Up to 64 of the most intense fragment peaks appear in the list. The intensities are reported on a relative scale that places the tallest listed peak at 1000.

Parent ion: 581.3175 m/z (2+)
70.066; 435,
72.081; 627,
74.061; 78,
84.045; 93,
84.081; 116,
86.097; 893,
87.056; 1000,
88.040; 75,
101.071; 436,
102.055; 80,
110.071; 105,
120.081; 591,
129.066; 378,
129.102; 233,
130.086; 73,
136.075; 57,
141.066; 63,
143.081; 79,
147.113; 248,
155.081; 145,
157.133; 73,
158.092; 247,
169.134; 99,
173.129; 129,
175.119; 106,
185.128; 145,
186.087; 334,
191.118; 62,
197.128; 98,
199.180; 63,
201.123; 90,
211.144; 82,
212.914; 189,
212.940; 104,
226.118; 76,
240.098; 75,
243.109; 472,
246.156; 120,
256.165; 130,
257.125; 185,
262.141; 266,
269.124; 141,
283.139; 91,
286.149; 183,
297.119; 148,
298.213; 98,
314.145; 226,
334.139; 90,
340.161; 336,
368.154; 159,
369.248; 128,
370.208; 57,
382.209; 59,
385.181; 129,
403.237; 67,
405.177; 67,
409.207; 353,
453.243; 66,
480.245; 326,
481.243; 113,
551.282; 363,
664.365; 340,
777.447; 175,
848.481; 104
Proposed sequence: GANAALLAAFDK (prob. 0.99)
PTMs: none | Calculated monoisotopic mass: 1160.6190 Da | Precursor error: +1.3 ppm | Explained intensity: 71% | Backbone bonds with an ion: 10 of 11 | Source protein: Glutamine-binding protein/glutamine transport system permease (FTRO_0060550, A0A3F3HFX7) | Residues: 222-233 | Measured neutral mass: 1160.620 Da | Stretches of unproven order: G1-A2
Explained peaks: 147.113: y1, 262.141: y2, 409.207: y3, 480.245: y4, 551.282: y5, 664.365: y6, 777.447: y7, 848.481: y8, 129.066: b2, 243.109: b3, 314.145: b4, 385.181: b5, 129.102: y1-H2O, 130.086: y1-NH3, 297.119: b4-NH3, 368.154: b5-NH3, 481.243: b6-NH3, 101.071: a2, 286.149: a4, 143.081: internal AA, 157.133: internal AL-CO, 158.092: internal AN-CO, 185.128: internal AL, 186.087: internal AN, 256.165: internal AAL, 257.125: internal ANA, 298.213: internal ALL, 334.139: internal AFD, 369.248: internal AALL, 370.208: internal NAAL, 405.177: internal AAFD, 84.081: Imm-K-NH3, 86.097: Imm-L/I, 87.056: Imm-N, 88.040: Imm-D, 120.081: Imm-F

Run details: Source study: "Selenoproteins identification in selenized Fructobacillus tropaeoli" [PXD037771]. The specimen is from Fructobacillus tropaeoli. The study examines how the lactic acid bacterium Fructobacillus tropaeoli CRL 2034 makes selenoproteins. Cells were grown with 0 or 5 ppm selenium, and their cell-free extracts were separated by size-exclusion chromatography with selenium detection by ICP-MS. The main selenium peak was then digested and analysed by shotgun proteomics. Sample details: strain: CRL 2034; material: cell-free extract; medium: MRSf; time: 24 h growth; extract: size-exclusion chromatography selenium peak fraction, trypsin digest. Enzymatic digestion was performed using trypsin. Setup: Q Exactive HF, HCD.